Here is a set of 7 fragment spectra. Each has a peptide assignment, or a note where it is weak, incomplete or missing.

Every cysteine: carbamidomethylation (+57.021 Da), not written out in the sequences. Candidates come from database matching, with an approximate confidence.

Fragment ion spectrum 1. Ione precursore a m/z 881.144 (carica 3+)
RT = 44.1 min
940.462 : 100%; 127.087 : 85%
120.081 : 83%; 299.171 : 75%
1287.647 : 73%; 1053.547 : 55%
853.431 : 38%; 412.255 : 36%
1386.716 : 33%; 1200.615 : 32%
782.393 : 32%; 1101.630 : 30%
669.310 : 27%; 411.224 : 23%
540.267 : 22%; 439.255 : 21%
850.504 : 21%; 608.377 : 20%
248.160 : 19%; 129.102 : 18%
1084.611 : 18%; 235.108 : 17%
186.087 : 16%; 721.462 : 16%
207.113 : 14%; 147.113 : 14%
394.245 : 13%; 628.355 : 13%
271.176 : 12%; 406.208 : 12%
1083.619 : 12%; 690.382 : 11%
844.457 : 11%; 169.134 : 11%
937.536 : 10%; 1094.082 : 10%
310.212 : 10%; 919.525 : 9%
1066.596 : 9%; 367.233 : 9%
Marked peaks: y(8) 940.46 | immonium F 120.08 | b(3) 299.17 | y(11) 1287.65 | y(9) 1053.55 | y(7) 853.43 | b(4) 412.26 | y(12) 1386.72 | y(10) 1200.62 | y(6) 782.39 | y(5) 669.31 | y(3) 411.22 | y(4) 540.27 | internal PVLE 439.26 | b(8) 850.50 | b(6) 608.38 | y(2) 248.16 | y(1)-H2O 129.10 | b(10) 1084.61 | internal SF 235.11 | b(2) 186.09 | b(7) 721.46 | internal SF-CO 207.11 | y(1) 147.11 | b(4)-H2O 394.25 | b(11)++ 628.36 | a(3) 271.18 | internal SFK[Carbamyl] 406.21 | b(9) 937.54 | internal LPV 310.21 | b(9)-H2O 919.53 | b(10)-H2O 1066.60
Call: QGLLPVLESFK[Carbamyl]VSFLSALEEYTK
Estimated confidence: very strong, 99%
Formula: C123H193N27O37
Protein's organism: Homo sapiens

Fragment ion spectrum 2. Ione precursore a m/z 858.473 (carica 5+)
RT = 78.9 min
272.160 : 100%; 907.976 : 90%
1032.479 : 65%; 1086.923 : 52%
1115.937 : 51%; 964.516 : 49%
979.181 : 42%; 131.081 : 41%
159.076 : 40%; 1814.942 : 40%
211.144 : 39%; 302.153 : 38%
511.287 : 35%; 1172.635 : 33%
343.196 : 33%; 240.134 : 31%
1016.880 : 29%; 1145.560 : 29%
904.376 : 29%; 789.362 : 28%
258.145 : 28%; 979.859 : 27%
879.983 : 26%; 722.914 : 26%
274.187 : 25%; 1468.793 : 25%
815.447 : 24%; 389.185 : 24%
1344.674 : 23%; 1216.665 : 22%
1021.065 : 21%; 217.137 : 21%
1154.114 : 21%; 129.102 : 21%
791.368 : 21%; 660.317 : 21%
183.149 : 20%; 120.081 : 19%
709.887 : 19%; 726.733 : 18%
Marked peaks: b(3) 272.16 | y(15)++ 907.98 | y(8) 1032.48 | y(28)+++ 1086.92 | y(29)+++ 1115.94 | y(16)++ 964.52 | y(25)+++ 979.18 | a(2) 131.08 | b(2) 159.08 | y(15) 1814.94 | internal PI 211.14 | internal IMG 302.15 | b(6)-H2O 511.29 | y(31)+++ 1172.64 | b(4) 343.20 | internal ASV-H2O 240.13 | y(26)+++ 1016.88 | y(9) 1145.56 | y(7) 904.38 | y(6) 789.36 | internal ASV 258.15 | y(2) 274.19 | internal MGLS 389.19 | y(11) 1344.67 | y(17)++ 1021.07 | y(19)++ 1154.11 | y(5) 660.32 | internal PI-CO 183.15 | immonium F 120.08 | y(18)+++ 726.73
Call: SALASVIMGLSPILGKDNTIEHLLPLFLAQLKDECPEVR
Estimated confidence: strong, 90%
Formula: C192H319N49O57S2
Protein's organism: Homo sapiens

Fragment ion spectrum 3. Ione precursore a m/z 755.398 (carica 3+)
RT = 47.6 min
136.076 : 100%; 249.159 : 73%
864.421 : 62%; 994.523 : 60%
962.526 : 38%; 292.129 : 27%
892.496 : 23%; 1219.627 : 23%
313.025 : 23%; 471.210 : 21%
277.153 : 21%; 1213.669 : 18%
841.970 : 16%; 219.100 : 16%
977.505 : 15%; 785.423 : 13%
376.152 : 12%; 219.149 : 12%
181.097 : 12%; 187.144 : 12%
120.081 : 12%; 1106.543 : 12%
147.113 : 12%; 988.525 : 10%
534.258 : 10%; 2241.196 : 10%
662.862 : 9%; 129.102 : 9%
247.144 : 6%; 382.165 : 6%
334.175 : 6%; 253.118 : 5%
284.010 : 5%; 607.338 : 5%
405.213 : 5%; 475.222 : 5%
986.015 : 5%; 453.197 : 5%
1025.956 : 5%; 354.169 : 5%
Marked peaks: immonium Y 136.08 | a(2) 249.16 | y(19)++ 994.52 | y(17)++ 892.50 | b(2) 277.15 | y(12) 1213.67 | y(16)++ 841.97 | y(15)++ 785.42 | y(1) 147.11 | y(10) 988.53 | y(13)-NH3++ 662.86 | y(1)-H2O 129.10 | b(3) 334.18 | y(12)++ 607.34 | y(19)-NH3++ 986.02
Call: YLGM[Oxidation]TLVEQPKGEELSAAAIK
Estimated confidence: strong, 90%
Formula: C100H166N24O33S
Protein's organism: Homo sapiens

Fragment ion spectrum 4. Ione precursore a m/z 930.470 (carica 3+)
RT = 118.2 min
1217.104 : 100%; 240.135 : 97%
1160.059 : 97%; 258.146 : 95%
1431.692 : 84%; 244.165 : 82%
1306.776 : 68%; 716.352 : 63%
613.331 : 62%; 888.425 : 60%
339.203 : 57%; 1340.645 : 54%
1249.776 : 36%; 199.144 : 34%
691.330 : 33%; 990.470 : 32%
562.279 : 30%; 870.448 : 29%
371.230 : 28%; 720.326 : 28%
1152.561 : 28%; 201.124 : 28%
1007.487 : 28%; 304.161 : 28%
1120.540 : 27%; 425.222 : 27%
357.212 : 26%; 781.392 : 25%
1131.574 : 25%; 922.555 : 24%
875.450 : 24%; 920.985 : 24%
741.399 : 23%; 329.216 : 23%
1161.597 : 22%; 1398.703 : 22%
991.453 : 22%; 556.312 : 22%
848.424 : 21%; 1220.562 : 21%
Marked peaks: y(21)++ 1217.10 | b(3)-H2O 240.14 | b(3) 258.15 | y(12) 1431.69 | y(12)++ 716.35 | b(4)-H2O 339.20 | y(5) 691.33 | y(8) 990.47 | y(4) 562.28 | internal KLE 371.23 | internal TV 201.12 | y(3) 425.22 | b(4) 357.21 | y(7) 875.45 | a(4) 329.22
Call: VGTVIGSN[Deamidated]KLEQMPSKEDAIEHFMK
Estimated confidence: weak, 55%
Also possible: VGTVIGSNKLEQ[Deamidated]MPSKEDAIEHFMK [very weak, 25%]; VGTVIGSNKLEQMPSKEDAIEHFMK selected as M+1 [very weak, 10%]
Protein's organism: Homo sapiens

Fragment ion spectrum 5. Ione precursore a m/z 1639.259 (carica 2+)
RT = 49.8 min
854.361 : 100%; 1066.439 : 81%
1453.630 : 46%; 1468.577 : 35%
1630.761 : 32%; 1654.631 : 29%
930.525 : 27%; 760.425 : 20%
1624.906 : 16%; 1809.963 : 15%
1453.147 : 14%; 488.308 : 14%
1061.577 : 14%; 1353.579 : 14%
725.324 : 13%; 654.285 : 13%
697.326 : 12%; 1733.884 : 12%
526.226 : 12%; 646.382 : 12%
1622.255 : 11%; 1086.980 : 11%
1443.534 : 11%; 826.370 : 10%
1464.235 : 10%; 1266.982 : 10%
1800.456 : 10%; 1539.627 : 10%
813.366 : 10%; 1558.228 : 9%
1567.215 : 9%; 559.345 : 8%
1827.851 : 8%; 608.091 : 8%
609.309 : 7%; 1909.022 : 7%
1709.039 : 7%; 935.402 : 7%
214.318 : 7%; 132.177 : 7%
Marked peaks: b(7) 854.36 | b(9) 1066.44 | b(13) 1468.58 | prec-NH3++ 1630.76 | b(15) 1654.63 | y(9) 930.53 | y(7) 760.43 | y(17) 1809.96 | b(27)++ 1453.15 | y(4) 488.31 | y(10) 1061.58 | b(12) 1353.58 | b(6) 725.32 | b(5) 654.29 | a(6) 697.33 | b(4) 526.23 | y(6) 646.38 | a(7) 826.37 | b(14) 1539.63 | y(5) 559.35 | b(17)++ 935.40
Call: [Gln->pyro-Glu]-QREEQAEPDGTEDADKSAYLMGLNSADLLK
Estimated confidence: very strong, 99%
Formula: C137H217N37O54S
Protein's organism: Homo sapiens

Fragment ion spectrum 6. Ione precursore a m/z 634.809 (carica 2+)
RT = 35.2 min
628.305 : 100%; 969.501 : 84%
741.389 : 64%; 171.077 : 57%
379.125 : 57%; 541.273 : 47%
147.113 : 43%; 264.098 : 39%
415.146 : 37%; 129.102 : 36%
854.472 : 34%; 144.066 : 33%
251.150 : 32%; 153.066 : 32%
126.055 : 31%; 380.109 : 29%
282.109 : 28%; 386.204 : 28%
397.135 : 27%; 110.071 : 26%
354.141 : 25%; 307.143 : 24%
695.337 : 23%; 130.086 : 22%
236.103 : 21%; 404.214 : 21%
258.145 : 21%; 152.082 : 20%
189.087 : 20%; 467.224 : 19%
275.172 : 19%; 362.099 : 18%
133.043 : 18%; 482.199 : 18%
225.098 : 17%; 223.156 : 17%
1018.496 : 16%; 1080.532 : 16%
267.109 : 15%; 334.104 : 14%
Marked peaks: y(5) 628.31 | y(8) 969.50 | y(6) 741.39 | y(4) 541.27 | y(1) 147.11 | b(3) 415.15 | y(1)-H2O 129.10 | y(7) 854.47 | a(1) 144.07 | b(2)-H2O 282.11 | y(3)-H2O 386.20 | b(3)-H2O 397.14 | immonium H 110.07 | internal SHE 354.14 | y(1)-NH3 130.09 | y(3) 404.21 | y(2)-NH3 258.15 | internal LSHE 467.22 | y(2) 275.17 | internal SHEQ 482.20 | internal SH 225.10 | y(9)-NH3 1080.53 | internal HE 267.11
Call: [Acetyl]-EQDLLSHEQK
Estimated confidence: very strong, 99%
Formula: C53H85N15O21
Protein's organism: Homo sapiens

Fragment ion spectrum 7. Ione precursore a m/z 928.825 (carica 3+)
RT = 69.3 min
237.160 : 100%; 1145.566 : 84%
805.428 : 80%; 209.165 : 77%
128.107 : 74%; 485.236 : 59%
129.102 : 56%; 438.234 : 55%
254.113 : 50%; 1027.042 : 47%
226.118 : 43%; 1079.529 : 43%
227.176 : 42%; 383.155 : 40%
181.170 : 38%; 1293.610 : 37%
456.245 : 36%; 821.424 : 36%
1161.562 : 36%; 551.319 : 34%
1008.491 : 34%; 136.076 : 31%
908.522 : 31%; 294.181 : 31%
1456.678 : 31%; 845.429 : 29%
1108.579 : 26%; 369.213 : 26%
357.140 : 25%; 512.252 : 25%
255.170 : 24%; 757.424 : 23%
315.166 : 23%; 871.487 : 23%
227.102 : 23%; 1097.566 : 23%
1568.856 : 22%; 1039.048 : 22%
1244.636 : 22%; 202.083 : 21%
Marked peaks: b(2)-H2O 237.16 | y(10) 1145.57 | y(7) 805.43 | a(1) 128.11 | internal PDGSK 485.24 | y(1)-H2O 129.10 | b(4)-H2O 438.23 | y(19)++ 1027.04 | a(2) 227.18 | b(4) 456.25 | b(5)-H2O 551.32 | immonium Y 136.08 | y(2) 294.18 | y(20)++ 1108.58 | b(3) 369.21 | internal PDGS 357.14 | internal PPSMV 512.25 | b(2) 255.17 | internal NSL 315.17 | internal PE 227.10 | y(14) 1568.86 | b(19)++ 1039.05 | y(11) 1244.64 | internal NS 202.08
Call: [Acetyl]-LVNSLYPDGSKPVKVPENPPSMVFK
Estimated confidence: strong, 90%
Formula: C128H202N30O37S
Protein's organism: Homo sapiens

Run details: Sample origin: Homo sapiens. Proteins were proteolysed with trypsin. Fragmentation was carried out by HCD.